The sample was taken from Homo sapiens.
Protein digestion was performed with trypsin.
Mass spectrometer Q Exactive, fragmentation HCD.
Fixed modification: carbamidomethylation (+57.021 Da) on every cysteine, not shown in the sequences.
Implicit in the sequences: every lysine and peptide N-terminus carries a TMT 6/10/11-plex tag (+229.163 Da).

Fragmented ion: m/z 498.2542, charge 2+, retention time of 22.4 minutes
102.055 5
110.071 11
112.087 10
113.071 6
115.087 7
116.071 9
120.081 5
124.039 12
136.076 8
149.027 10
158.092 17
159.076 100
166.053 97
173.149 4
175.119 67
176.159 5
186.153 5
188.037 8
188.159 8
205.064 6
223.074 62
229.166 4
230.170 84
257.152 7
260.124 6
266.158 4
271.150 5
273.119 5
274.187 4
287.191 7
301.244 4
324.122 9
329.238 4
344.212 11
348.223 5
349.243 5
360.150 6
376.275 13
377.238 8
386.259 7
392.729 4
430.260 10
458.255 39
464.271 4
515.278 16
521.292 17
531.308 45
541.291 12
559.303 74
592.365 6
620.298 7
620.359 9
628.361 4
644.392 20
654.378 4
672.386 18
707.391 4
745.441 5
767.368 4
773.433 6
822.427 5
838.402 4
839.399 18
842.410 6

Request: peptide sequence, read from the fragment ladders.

The precursor ion at m/z 498.2542 carries charge 2+, so its neutral mass is 994.494 Da.

Series: y; read from: C-terminus; start: water plus a proton (19.018):
y1 166.053: +147.035 = M(+15.99)
y2 223.074: +57.021 = G
y3 324.122: +101.048 = T
MH+ exceeds the last y ion by 671.38, corresponding to unidentified residues

b ions: N-terminus first, starting mass one proton (1.007):
b1 287.191: +286.184 = G with the terminal +229.16
b2 344.212: +57.021 = G
b3 458.255: +114.043 = N
b4 559.303: +101.048 = T
b5 672.386: +113.083 = L/I
b6 773.433: +101.047 = T
Step from the last b ion to MH+ less water: 204.06 = a gap that could be G + M(+15.99)

So the match is GGNTLTGM[Oxidation], and its mass works out to 994.496 Da. Note that the steps do not separate L from I.

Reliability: firm, 99%
Assignments:
159.076  y2-CH4SO
166.053  y1
230.170  cleaved tag
559.303  b4
223.074  y2
531.308  a4
458.255  b3
644.392  a5
672.386  b5
541.291  b4-H2O
344.212  b2
430.260  a3
324.122  y3
287.191  b1
260.124  y3-CH4SO
773.433  b6
205.064  y2-H2O
273.119  int(GNT)
102.055  y1-CH4SO
745.441  a6
654.378  b5-H2O